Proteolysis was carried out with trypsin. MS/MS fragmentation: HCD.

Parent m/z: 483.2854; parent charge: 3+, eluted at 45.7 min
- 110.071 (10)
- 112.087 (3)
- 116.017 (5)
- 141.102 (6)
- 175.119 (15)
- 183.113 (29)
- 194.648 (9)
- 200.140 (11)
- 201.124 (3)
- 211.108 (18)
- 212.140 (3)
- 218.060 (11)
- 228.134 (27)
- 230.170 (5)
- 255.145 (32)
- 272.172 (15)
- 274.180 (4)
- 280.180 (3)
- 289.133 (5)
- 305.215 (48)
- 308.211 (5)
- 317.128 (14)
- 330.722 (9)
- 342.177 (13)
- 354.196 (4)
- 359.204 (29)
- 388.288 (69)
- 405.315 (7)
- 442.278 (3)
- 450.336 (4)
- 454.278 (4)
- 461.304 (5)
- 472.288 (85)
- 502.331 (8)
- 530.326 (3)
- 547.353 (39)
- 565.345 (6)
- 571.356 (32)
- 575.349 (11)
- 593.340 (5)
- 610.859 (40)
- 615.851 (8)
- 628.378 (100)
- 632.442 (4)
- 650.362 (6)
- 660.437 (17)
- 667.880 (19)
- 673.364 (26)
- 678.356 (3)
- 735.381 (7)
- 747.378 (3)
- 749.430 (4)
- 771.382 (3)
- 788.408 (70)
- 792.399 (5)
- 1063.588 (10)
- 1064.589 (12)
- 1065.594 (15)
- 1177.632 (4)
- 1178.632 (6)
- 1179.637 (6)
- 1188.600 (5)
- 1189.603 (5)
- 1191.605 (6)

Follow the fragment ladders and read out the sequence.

For the precursor at m/z 483.2854 in charge state 3+, the neutral mass is 1446.834 Da.

From a start of water plus a proton (19.018), the y ions read from the C-terminal end:
y1 175.119: +156.101 = R
y2 272.172: +97.053 = P
y3 359.204: +87.032 = S
y4 472.288: +113.084 = L/I
y5 571.356: +99.068 = V
y6 628.378: +57.022 = G
y7 788.408: +160.030 = C(+57.02)
Delta mass, final y ion to intact peptide (MH+): 659.43 = an unresolved gap

b ladder, starting at 1.007 for a proton, read from the N-terminus:
b2 228.134: +227.127 = a gap that could be A + R, or L/I + N, or Q + V
b3 660.437: +432.303 = K(+304.21)

Partial sequence: [gap 227.127]K(tmtpro)C(cam)GVLSPR. Read L as L or I.

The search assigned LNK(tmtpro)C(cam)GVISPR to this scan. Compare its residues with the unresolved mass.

- LN: calculated 227.127, observed 227.127
Peptide mass: 1446.830 Da (calculated).

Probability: 99%
Matched peaks:
112.087	imm R-NH3
175.119	y1
183.113	internal IS-H2O
200.140	a2
201.124	internal IS
211.108	b2-NH3
218.060	internal C(cam)G
228.134	b2
255.145	y2-NH3
272.172	y2
305.215	tag ion
317.128	internal C(cam)GV
330.722	b3^2+
342.177	y3-NH3
359.204	y3
454.278	y4-H2O
472.288	y4
547.353	internal NK(tmtpro)
565.345	internal K(tmtpro)C(cam)-CO
571.356	y5
593.340	internal K(tmtpro)C(cam)
610.859	y8^2+
628.378	y6
632.442	a3
650.362	internal K(tmtpro)C(cam)G
660.437	b3
667.880	y9^2+
749.430	internal K(tmtpro)C(cam)GV
771.382	y7-NH3
788.408	y7